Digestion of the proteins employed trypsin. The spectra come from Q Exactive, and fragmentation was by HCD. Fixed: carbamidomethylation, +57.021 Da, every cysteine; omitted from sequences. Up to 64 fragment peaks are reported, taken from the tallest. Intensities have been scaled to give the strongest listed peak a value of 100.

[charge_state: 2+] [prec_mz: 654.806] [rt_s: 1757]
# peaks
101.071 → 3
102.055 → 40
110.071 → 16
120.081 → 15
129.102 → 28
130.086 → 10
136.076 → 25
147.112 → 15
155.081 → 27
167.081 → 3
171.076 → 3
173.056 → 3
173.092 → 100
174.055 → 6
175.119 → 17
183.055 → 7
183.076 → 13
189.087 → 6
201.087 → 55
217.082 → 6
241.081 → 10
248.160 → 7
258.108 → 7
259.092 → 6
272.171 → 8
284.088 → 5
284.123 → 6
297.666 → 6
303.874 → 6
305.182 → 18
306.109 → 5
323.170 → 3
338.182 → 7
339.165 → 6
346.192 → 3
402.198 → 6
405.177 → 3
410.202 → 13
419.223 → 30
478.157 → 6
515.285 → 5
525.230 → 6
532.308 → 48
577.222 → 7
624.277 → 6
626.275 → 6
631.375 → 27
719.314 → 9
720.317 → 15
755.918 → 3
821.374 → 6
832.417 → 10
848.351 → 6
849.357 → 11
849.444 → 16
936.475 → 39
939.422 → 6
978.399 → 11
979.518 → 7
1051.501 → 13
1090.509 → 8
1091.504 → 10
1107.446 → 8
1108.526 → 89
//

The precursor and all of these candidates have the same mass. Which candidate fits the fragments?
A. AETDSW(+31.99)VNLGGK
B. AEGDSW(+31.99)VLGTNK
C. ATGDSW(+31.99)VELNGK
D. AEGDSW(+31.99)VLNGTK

The answer is D, AEGDSW(+31.99)VLNGTK. Matching the b and y ions to the spectrum gives 3 for A, 10 for B, 2 for C and 12 for D.

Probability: 90%
Matched peaks:
m/z 102.055: E immonium
m/z 129.102: y1-H2O
m/z 130.086: y1-NH3
m/z 147.112: y1
m/z 173.056: int GD
m/z 173.092: a2
m/z 183.076: b2-H2O
m/z 201.087: b2
m/z 248.160: y2
m/z 258.108: b3
m/z 305.182: y3
m/z 306.109: int SW(+31.99)
m/z 402.198: y4-NH3
m/z 405.177: int SW(+31.99)V
m/z 419.223: y4
m/z 478.157: int GDSW(+31.99)
m/z 515.285: y5-NH3
m/z 532.308: y5
m/z 631.375: y6
m/z 832.417: y7-NH3
m/z 849.444: y7
m/z 936.475: y8
m/z 1051.501: y9
m/z 1090.509: y10-H2O
m/z 1091.504: y10-NH3
m/z 1108.526: y10